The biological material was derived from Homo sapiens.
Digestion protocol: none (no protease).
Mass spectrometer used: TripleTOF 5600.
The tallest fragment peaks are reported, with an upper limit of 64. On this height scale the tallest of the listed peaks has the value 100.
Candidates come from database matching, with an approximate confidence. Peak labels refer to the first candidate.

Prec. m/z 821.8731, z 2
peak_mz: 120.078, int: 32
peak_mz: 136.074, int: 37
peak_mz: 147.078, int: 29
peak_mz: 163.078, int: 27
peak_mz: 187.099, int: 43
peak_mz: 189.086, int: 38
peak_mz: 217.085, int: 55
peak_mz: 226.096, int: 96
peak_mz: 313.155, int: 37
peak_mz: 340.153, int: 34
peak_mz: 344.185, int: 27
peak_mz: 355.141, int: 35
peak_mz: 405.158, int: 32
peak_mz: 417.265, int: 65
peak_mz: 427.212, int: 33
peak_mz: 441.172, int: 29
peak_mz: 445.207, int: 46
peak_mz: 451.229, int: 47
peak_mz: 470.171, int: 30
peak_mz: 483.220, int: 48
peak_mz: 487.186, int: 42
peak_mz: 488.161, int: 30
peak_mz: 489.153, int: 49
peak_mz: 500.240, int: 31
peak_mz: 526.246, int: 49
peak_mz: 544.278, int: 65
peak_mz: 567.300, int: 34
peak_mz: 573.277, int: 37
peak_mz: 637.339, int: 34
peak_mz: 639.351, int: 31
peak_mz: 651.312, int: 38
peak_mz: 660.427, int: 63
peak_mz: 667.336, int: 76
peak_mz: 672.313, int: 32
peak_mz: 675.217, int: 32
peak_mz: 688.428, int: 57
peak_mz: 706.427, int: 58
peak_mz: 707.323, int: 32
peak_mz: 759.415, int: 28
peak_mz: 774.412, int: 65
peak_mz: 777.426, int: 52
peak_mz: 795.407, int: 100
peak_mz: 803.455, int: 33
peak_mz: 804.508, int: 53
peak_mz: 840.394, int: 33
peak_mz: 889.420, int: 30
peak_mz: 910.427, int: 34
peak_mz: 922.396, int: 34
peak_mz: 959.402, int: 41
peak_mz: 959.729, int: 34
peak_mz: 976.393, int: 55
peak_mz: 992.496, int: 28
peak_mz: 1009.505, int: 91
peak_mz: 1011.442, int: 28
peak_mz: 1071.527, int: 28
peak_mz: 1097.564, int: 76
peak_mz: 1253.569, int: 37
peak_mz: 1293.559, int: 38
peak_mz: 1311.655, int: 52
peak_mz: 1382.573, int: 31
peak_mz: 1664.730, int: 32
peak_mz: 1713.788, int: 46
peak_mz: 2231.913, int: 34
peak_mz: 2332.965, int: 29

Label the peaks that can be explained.
795.407 → b7
1009.505 → b9
667.336 → b6
976.393 → y8
483.220 → b4
487.186 → y4-H2O
1253.569 → b11
910.427 → b8
639.351 → a6
1382.573 → b12
488.161 → y4-NH3
147.078 → y1
992.496 → b9-NH3

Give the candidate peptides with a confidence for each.
#1 [-17.0265]-QNKEALQDVEDENQ - secure, 99%